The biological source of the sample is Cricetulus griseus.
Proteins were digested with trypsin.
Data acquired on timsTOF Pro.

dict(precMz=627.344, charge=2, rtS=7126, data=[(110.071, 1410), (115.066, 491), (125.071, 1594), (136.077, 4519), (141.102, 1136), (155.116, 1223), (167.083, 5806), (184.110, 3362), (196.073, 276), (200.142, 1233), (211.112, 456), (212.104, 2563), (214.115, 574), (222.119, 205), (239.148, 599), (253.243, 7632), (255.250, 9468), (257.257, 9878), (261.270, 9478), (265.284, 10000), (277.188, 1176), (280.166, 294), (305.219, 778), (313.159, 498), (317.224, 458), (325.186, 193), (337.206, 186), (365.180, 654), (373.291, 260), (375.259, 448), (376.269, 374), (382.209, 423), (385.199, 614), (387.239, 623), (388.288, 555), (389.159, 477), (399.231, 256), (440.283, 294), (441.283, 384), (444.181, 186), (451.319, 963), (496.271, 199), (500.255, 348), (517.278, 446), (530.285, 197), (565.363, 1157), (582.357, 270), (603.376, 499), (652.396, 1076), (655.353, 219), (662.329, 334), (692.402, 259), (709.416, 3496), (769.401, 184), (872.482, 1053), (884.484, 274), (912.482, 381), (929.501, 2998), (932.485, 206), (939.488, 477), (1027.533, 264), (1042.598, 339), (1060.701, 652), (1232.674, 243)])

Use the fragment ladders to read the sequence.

The 2+ precursor at m/z 627.344 corresponds to a neutral mass of 1252.673 Da.

Start at 19.018 (water plus a proton) and follow the y series from the C-terminus:
y1 451.319: +432.301 = K(+304.21)
y2 565.363: +114.044 = N
y3 652.396: +87.033 = S
y4 709.416: +57.020 = G
y5 872.482: +163.066 = Y
y6 929.501: +57.019 = G
Delta (MH+ - last y): 324.18 = an open gap

The b series is read from the N-terminus and starts from a proton (1.007):
b2 212.104: +211.097 = a gap that could be N + P
b3 325.186: +113.082 = L/I
b4 382.209: +57.023 = G

Together the steps give <211.097>LGYGSNK[+304.2071], with each open stretch written as its mass. L stands for leucine or isoleucine, which have the same mass.

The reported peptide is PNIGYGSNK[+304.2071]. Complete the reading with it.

211.097 = PN (calculated 211.096)
The peptide's calculated mass is 1252.674 Da.

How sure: 99%
Identified fragments: 136.08 (Y immonium), 184.11 (a(2)), 212.10 (b(2)), 325.19 (b(3)), 365.18 (b(4)-NH3), 382.21 (b(4)), 451.32 (y(1)), 565.36 (y(2)), 652.40 (y(3)), 709.42 (y(4)), 872.48 (y(5)), 912.48 (y(6)-NH3), 929.50 (y(6))